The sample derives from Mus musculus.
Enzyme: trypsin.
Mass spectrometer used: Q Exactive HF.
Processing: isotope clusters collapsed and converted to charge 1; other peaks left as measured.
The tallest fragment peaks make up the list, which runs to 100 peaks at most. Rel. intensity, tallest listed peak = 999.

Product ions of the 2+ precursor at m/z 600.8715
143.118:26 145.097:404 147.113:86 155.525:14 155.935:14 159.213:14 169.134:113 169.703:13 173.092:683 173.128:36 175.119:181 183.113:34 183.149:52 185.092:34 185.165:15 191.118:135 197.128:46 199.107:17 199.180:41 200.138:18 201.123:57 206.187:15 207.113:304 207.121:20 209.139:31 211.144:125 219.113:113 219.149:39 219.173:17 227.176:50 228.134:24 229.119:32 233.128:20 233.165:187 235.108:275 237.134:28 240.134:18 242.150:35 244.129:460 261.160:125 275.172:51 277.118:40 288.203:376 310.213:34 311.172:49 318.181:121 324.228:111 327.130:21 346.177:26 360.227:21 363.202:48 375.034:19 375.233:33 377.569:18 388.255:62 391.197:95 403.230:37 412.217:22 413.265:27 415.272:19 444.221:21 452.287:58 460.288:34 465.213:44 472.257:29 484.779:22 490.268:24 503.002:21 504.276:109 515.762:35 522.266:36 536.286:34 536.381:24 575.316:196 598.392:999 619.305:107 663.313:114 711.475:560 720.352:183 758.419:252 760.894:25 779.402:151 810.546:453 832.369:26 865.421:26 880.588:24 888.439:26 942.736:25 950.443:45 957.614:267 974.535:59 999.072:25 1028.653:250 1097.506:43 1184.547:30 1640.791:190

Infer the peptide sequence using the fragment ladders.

Precursor m/z = 600.8715, charge = 2+, neutral mass = 1199.728 Da.

Starting from water plus a proton (19.018), the y series reads from the C-terminus:
y1 147.113: +128.095 = K
y2 275.172: +128.059 = Q
y3 388.255: +113.083 = L/I
y5 598.392: +210.137 = a gap (could be L/I + P, in either order)
y6 711.475: +113.083 = L/I
y7 810.546: +99.071 = V
y8 957.614: +147.068 = F
y9 1028.653: +71.039 = A
Taking the last y ion from MH+ leaves 172.08 = a gap (could be A + T, in either order)

The b ions, taken from the N-terminus, build up from a proton (1.007):
b2 173.092: +172.085 = a gap (could be A + T, in either order)
b3 244.129: +71.037 = A
b4 391.197: +147.068 = F
b5 490.268: +99.071 = V

These steps get as far as <172.085>AFVL<210.137>LQK, leaving the gaps open. L stands for leucine or isoleucine, which have the same mass.

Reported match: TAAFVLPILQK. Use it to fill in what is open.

- TA: calculated 172.085, observed 172.085
- PI: calculated 210.137, observed 210.137
The peptide's calculated mass is 1199.728 Da.

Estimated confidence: 99%
Explained peaks:
y1: 147.113
y2: 275.172
y3: 388.255
y5: 598.392
y6: 711.475
y7: 810.546
y8: 957.614
y9: 1028.653
b2: 173.092
b3: 244.129
b4: 391.197
b5: 490.268
b5-18: 472.257
a2: 145.097
a4: 363.202
internal LP-28: 183.149
internal AF-28: 191.118
internal IL-28: 199.180
internal LP: 211.144
internal AF: 219.113
internal IL: 227.176
internal LQ: 242.150
internal VLP: 310.213
internal AFV: 318.181
internal LPI: 324.228
internal FVL: 360.227
internal PILQ: 452.287